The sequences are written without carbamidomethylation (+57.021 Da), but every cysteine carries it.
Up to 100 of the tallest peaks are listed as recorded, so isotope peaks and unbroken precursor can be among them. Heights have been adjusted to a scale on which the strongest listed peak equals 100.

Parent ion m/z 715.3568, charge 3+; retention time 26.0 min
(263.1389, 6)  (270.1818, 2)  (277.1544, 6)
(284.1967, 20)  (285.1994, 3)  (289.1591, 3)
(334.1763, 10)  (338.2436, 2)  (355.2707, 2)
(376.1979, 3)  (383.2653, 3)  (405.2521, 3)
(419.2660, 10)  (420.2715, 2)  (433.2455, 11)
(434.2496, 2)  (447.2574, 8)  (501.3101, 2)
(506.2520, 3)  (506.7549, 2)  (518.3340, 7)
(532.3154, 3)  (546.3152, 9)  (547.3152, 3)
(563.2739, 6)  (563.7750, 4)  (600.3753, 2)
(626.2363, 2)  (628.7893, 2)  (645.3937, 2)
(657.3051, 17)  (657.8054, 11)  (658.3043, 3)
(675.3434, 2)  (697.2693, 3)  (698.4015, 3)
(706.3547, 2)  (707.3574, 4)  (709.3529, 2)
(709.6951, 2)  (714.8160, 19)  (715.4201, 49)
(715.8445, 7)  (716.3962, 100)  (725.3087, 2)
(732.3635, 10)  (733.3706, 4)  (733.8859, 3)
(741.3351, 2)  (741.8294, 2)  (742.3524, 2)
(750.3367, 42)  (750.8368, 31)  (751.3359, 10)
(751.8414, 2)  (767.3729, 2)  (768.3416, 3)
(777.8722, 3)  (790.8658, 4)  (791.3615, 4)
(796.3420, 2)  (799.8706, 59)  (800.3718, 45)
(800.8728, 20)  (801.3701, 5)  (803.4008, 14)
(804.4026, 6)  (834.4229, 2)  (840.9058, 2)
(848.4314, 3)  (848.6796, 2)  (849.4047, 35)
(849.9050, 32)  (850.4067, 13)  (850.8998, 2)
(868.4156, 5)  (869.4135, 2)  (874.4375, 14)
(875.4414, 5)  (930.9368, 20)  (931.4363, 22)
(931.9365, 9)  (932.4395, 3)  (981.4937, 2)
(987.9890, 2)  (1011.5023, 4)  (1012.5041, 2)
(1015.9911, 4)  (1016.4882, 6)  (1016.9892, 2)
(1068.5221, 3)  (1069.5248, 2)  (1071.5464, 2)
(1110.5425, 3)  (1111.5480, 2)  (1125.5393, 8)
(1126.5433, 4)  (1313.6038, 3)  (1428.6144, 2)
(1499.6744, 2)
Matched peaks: y2 289.1591 | y3 376.1979 | y6 675.3434 | y7 732.3635 | y8 803.4008 | y9 874.4375 | y10 1011.5023 | y10^2+ 506.2520 | y11 1068.5221 | y12 1125.5393 | y12^2+ 563.2739 | y13^2+ 628.7893 | y14 1313.6038 | y14^2+ 657.3051 | y15 1428.6144 | y16 1499.6744 | y16^2+ 750.3367 | y19^2+ 930.9368 | y21^2+ 1015.9911 | b3 284.1967 | b4 447.2574 | b6 645.3937 | b17^2+ 799.8706 | b18^2+ 849.4047 | y16-H2O^2+ 741.3351 | y16-NH3^2+ 741.8294 | y18-NH3^2+ 840.9058 | b17-H2O^2+ 790.8658 | a4 419.2660 | precursor-H2O^3+ 709.3529 | internal YV 263.1389 | internal VVA 270.1818 | internal LY 277.1544 | internal GLY 334.1763 | internal GLYV 433.2455 | b3 isotope 285.1994 | a4 isotope 420.2715 | internal GLYV isotope 434.2496 | y10^2+ isotope 506.7549 | y12^2+ isotope 563.7750 | y14^2+ isotope 657.8054 | y14^2+ 2nd isotope 658.3043 | y7 isotope 733.3706 | y16^2+ isotope 750.8368 | y16^2+ 2nd isotope 751.3359 | y16^2+ 3rd isotope 751.8414 | b17-H2O^2+ isotope 791.3615 | b17^2+ isotope 800.3718 | b17^2+ 2nd isotope 800.8728 | b17^2+ 3rd isotope 801.3701 | y8 isotope 804.4026 | b18^2+ isotope 849.9050 | b18^2+ 2nd isotope 850.4067 | y9 isotope 875.4414 | y19^2+ isotope 931.4363 | y19^2+ 2nd isotope 931.9365 | y19^2+ 3rd isotope 932.4395 | y10 isotope 1012.5041 | y21^2+ isotope 1016.4882 | y21^2+ 2nd isotope 1016.9892 | y11 isotope 1069.5248 | y12 isotope 1126.5433
Leading candidate: LGLYVVADGMGGHAAGEVASNR, probability 0.99
Precursor error: +0.2 ppm
Explained intensity: 68%
Bond coverage: 18 of 21
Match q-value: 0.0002
Residues whose order the peaks leave open: G2-L3, N21-R22

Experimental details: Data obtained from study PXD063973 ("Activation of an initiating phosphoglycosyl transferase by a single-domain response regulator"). The origin of the sample is Myxococcus xanthus DK 1622. The sample: strain: DK1622 background; material: cells. Digestion protease: trypsin. Spectra from Orbitrap Exploris 480, fragmentation method HCD.